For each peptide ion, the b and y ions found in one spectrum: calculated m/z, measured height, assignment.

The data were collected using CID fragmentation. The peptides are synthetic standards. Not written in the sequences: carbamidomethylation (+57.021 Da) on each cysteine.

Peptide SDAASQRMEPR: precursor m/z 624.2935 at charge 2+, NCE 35
(272.172, 42) = y2;
(274.103, 1) = b3;
(523.264, 100) = y9^2;
(532.255, 2) = y4;
(716.332, 2) = b7;
(847.373, 2) = b8;
(976.415, 64) = b9

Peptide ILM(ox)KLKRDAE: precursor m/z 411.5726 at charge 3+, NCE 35
(227.175, 4) = b2;
(366.206, 1) = y6^2;
(374.211, 2) = b3;
(430.253, 4) = y7^2;
(503.771, 71) = y8^2;
(507.810, 2) = b8^2;
(543.329, 3) = b9^2;
(560.313, 100) = y9^2;
(618.321, 1) = y5;
(731.405, 1) = y6

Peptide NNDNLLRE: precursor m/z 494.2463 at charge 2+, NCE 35
(148.060, 5) = y1;
(229.093, 30) = b2;
(304.162, 100) = y2;
(344.120, 15) = b3;
(417.246, 85) = y3;
(420.720, 95) = b7^2;
(437.225, 30) = y7^2;
(458.163, 25) = b4;
(530.330, 25) = y4;
(571.247, 35) = b5;
(644.373, 45) = y5;
(684.331, 30) = b6;
(759.400, 90) = y6;
(840.432, 45) = b7;
(873.442, 5) = y7

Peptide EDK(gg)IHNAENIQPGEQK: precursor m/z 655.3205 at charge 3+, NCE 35
(244.111, 1) = b3^2;
(245.077, 2) = b2;
(275.171, 4) = y2;
(279.648, 3) = y5^2;
(300.653, 4) = b4^2;
(343.677, 3) = y6^2;
(400.219, 1) = y7^2;
(457.241, 2) = y8^2;
(461.235, 4) = y4;
(521.762, 1) = y9^2;
(526.244, 9) = b8^2;
(557.280, 5) = y10^2;
(558.288, 100) = y5;
(583.265, 13) = b9^2;
(600.299, 4) = b4;
(614.302, 9) = y11^2;
(639.807, 36) = b10^2;
(682.831, 8) = y12^2;
(686.347, 46) = y6;
(703.837, 42) = b11^2;
(739.373, 6) = y13^2;
(752.363, 3) = b12^2;
(780.874, 2) = b13^2;
(799.431, 11) = y7;
(845.395, 6) = b14^2;
(851.401, 2) = b6;
(860.442, 7) = y14^2;
(909.424, 3) = b15^2;
(913.474, 12) = y8;
(917.956, 7) = y15^2;
(922.438, 2) = b7;
(1042.516, 3) = y9;
(1051.480, 2) = b8;
(1278.607, 1) = b10

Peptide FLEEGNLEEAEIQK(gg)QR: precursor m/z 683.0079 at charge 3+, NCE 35
(261.160, 7) = b2;
(303.178, 2) = y2;
(390.202, 2) = b3;
(393.733, 1) = y5^2;
(493.773, 1) = y7^2;
(519.245, 2) = b4;
(545.315, 4) = y3;
(558.294, 1) = y8^2;
(622.815, 3) = y9^2;
(673.374, 5) = y4;
(736.379, 1) = y11^2;
(764.889, 12) = y12^2;
(786.458, 4) = y5;
(829.411, 22) = y13^2;
(893.932, 100) = y14^2;
(915.501, 2) = y6;
(950.474, 6) = y15^2;
(986.538, 1) = y7;
(1115.580, 1) = y8;
(1261.558, 2) = b11

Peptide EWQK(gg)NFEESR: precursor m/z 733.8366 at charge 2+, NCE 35
(262.151, 34) = y2;
(316.129, 4) = b2;
(334.156, 4) = y5^2;
(391.194, 33) = y3;
(400.688, 2) = b5^2;
(444.188, 5) = b3;
(474.222, 2) = b6^2;
(512.246, 9) = y7^2;
(520.236, 48) = y4;
(576.276, 28) = y8^2;
(603.265, 2) = b8^2;
(646.781, 3) = b9^2;
(667.305, 100) = y5;
(669.315, 50) = y9^2;
(686.326, 12) = b4;
(781.348, 80) = y6;
(800.369, 3) = b5;
(947.437, 8) = b6;
(1023.485, 48) = y7;
(1076.480, 9) = b7;
(1151.544, 13) = y8;
(1205.522, 16) = b8;
(1292.554, 6) = b9

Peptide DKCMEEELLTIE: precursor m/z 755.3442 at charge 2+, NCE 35
(244.129, 5) = b2;
(261.145, 15) = y2;
(362.192, 21) = y3;
(397.146, 5) = b6^2;
(461.668, 10) = b7^2;
(475.276, 13) = y4;
(535.200, 5) = b4;
(574.752, 8) = b9^2;
(588.360, 10) = y5;
(625.276, 56) = b10^2;
(664.243, 36) = b5;
(681.818, 100) = b11^2;
(697.831, 36) = y11^2;
(717.403, 21) = y6;
(793.286, 18) = b6;
(846.445, 10) = y7;
(922.328, 18) = b7;
(975.488, 5) = y8;
(1035.412, 28) = b8;
(1148.496, 64) = b9;
(1249.544, 44) = b10;
(1266.559, 8) = y10;
(1362.628, 5) = b11

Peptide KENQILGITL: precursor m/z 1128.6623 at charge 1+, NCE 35
(500.246, 2) = b4;
(613.330, 10) = b5;
(726.414, 22) = b6;
(783.436, 12) = b7;
(896.520, 100) = b8;
(997.568, 33) = b9

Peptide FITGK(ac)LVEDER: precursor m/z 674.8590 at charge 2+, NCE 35
(261.160, 16) = b2;
(304.162, 24) = y2;
(362.207, 12) = b3;
(401.247, 2) = b7^2;
(419.229, 35) = b4;
(465.768, 6) = b8^2;
(494.259, 3) = y8^2;
(523.282, 2) = b9^2;
(544.783, 100) = y9^2;
(548.231, 77) = y4;
(587.803, 2) = b10^2;
(589.334, 36) = b5;
(601.325, 6) = y10^2;
(647.299, 94) = y5;
(702.419, 25) = b6;
(760.384, 78) = y6;
(801.487, 48) = b7;
(930.529, 38) = b8;
(987.511, 47) = y8;
(1045.556, 19) = b9;
(1088.558, 97) = y9;
(1174.599, 9) = b10;
(1201.642, 3) = y10

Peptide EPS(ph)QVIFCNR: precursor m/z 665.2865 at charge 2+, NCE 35
(227.103, 2) = b2;
(289.162, 6) = y2;
(449.193, 34) = y3;
(552.239, 2) = y8^2;
(596.261, 100) = y4;
(600.765, 2) = y9^2;
(621.228, 3) = b5;
(709.345, 42) = y5;
(734.312, 3) = b6;
(808.413, 5) = y6

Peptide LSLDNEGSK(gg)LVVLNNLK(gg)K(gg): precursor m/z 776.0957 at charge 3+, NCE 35
(261.156, 26) = y1;
(314.207, 2) = b3;
(422.735, 2) = y5^2;
(429.234, 9) = b4;
(479.277, 11) = y6^2;
(503.294, 44) = y2;
(528.812, 12) = y7^2;
(529.759, 4) = b9^2;
(543.277, 7) = b5;
(578.346, 7) = y8^2;
(586.301, 6) = b10^2;
(616.378, 22) = y3;
(634.888, 6) = y9^2;
(635.836, 18) = b11^2;
(672.320, 7) = b6;
(685.370, 17) = b12^2;
(729.341, 6) = b7;
(730.421, 28) = y4;
(741.912, 13) = b13^2;
(755.957, 5) = y10^2;
(798.933, 7) = b14^2;
(799.473, 10) = y11^2;
(816.373, 5) = b8;
(827.984, 31) = y12^2;
(844.464, 62) = y5;
(855.955, 8) = b15^2;
(892.505, 14) = y13^2;
(912.497, 26) = b16^2;
(949.526, 18) = y14^2;
(957.548, 45) = y6;
(1007.040, 15) = y15^2;
(1033.566, 100) = b17^2;
(1056.616, 39) = y7;
(1058.511, 12) = b9;
(1063.582, 27) = y16^2;
(1107.098, 8) = y17^2;
(1155.684, 10) = y8;
(1171.595, 7) = b10;
(1268.769, 1) = y9;
(1270.664, 12) = b11;
(1369.732, 7) = b12;
(1482.816, 2) = b13

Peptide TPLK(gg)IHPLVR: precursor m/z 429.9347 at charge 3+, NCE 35
(175.119, 3) = y1;
(199.108, 11) = b2;
(242.666, 51) = y4^2;
(274.187, 5) = y2;
(311.195, 8) = y5^2;
(312.192, 5) = b3;
(367.737, 16) = y6^2;
(387.271, 8) = y3;
(402.740, 22) = b6^2;
(484.324, 65) = y4;
(488.806, 43) = y7^2;
(545.348, 100) = y8^2;
(554.330, 8) = b4;
(593.875, 38) = y9^2;
(621.383, 8) = y5;
(734.467, 5) = y6;
(804.473, 8) = b6

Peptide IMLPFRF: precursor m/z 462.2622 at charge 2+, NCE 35
(245.132, 62) = b2;
(283.658, 2) = y4^2;
(340.200, 25) = y5^2;
(358.216, 46) = b3;
(379.723, 5) = b6^2;
(405.720, 1) = y6^2;
(469.256, 2) = y3;
(566.309, 100) = y4;
(679.393, 91) = y5;
(758.438, 1) = b6;
(810.433, 3) = y6